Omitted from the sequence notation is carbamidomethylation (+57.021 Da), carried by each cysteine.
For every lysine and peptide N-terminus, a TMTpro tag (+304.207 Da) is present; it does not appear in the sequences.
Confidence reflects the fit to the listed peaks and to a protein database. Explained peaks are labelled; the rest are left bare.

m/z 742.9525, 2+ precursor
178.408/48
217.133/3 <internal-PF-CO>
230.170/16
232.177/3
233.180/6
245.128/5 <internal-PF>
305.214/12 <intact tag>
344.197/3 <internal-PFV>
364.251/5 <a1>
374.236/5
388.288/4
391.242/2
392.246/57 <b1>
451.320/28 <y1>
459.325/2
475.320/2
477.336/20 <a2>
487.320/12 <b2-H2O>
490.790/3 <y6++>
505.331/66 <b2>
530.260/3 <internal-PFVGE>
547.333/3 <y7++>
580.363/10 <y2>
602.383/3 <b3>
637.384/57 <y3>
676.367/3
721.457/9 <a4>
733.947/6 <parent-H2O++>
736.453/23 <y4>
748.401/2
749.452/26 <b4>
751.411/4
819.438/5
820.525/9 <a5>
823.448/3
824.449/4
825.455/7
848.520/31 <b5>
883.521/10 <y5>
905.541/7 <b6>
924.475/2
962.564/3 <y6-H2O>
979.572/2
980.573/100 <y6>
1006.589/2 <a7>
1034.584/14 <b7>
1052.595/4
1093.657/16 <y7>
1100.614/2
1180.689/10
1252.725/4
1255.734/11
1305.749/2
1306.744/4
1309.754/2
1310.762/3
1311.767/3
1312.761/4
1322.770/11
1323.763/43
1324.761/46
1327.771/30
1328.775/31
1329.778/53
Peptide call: SLPFVGEK (prob. 99%)
Modifications: only the fixed ones
Elemental formula: C57[13C]14H115N11[15N]4O18
Theoretical neutral mass: 1483.8896 Da
Bond coverage: 7 of 7
Peptide ends: one end was not made by the enzyme
Residues the ladder does not order: none

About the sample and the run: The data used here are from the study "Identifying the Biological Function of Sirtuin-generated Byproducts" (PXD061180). Sample species: Homo sapiens. The sample: strain: HCT116; material: cell lysate; extract: soluble fraction after 48-58 °C heat gradient; multiplexed treatments: water control, O-acetyl-ADP-ribose, ADP-ribose, nicotinamide, NAD, AMP (1 mM each). Cleavage enzyme: trypsin. The measurements used Orbitrap Fusion Lumos as the mass spectrometer and HCD for fragmentation.